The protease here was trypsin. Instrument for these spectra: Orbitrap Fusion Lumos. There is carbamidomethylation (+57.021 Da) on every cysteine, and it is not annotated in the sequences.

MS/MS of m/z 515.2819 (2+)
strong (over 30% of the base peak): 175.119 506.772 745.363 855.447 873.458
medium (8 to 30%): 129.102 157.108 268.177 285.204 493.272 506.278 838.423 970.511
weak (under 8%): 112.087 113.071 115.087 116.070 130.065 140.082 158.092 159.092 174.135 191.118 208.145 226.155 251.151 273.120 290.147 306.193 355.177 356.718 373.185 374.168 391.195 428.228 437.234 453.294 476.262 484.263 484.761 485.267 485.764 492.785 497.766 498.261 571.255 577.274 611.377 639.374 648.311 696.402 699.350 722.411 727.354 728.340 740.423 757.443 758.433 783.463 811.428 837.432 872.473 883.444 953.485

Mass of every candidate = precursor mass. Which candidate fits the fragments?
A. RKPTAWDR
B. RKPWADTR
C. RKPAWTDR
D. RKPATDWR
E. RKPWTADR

C

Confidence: almost certain
What each peak is: R-NH3 immonium at 112.09, y1-H2O at 157.11, y1-NH3 at 158.09, W immonium at 159.09, y1 at 175.12, internal KP at 226.16, b2-NH3 at 268.18, y2-NH3 at 273.12, b2 at 285.20, y2 at 290.15, internal PAW at 355.18, y6 2+ at 373.19, y3-NH3 at 374.17, y3 at 391.20, b7 2+ at 428.23, y7 2+ at 437.23, b4 at 453.29, parent-H2O 2+ at 506.28, parent-NH3 2+ at 506.77, internal PAWTD at 571.26, y4 at 577.27, a5 at 611.38, b5 at 639.37, y5 at 648.31, b6-H2O at 722.41, y6-H2O at 727.35, y6-NH3 at 728.34, b6 at 740.42, y6 at 745.36, b7-H2O at 837.43, b7-NH3 at 838.42, b7 at 855.45, y7 at 873.46